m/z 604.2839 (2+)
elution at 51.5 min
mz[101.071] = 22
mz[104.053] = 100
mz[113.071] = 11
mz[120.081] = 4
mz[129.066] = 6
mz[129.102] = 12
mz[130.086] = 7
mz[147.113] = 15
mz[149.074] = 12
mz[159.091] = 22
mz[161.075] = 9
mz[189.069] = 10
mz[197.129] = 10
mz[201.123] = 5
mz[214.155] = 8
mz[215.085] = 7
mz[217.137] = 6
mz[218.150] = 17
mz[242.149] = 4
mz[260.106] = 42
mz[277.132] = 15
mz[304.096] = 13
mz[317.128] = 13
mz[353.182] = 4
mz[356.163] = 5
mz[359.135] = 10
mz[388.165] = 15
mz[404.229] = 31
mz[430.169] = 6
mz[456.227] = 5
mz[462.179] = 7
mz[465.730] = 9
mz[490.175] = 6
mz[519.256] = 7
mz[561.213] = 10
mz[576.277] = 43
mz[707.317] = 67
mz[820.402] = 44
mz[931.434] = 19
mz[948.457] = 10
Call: AGMQIMGDWAK [high]
Chemical formula: C52H82N14O15S2; Calculated mass: 1206.5525 Da; Share of listed intensity explained: 86%; Bond coverage: 9 of 10; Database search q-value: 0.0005; Precursor neutral mass: 1206.553 Da; Stretches of unproven order: A1-G2
Annotated peaks: a2 at 101.071, Imm-M at 104.053, b2 at 129.066, y1-H2O at 129.102, y1-NH3 at 130.086, y1 at 147.113, Imm-W at 159.091, int GM-CO at 161.075, int GM at 189.069, y2-NH3 at 201.123, int QI-CO at 214.155, y2 at 218.150, int QI at 242.149, b3 at 260.106, int MGD at 304.096, int GMQ at 317.128, int GDW at 359.135, b4 at 388.165, y3 at 404.229, int GDWA at 430.169, y8-H2O^2 at 465.730, int MGDW at 490.175, y4 at 519.256, y5 at 576.277, y6 at 707.317, y7 at 820.402, y8-NH3 at 931.434, y8 at 948.457

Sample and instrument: The digestion used trypsin. Instrument of acquisition: Q Exactive.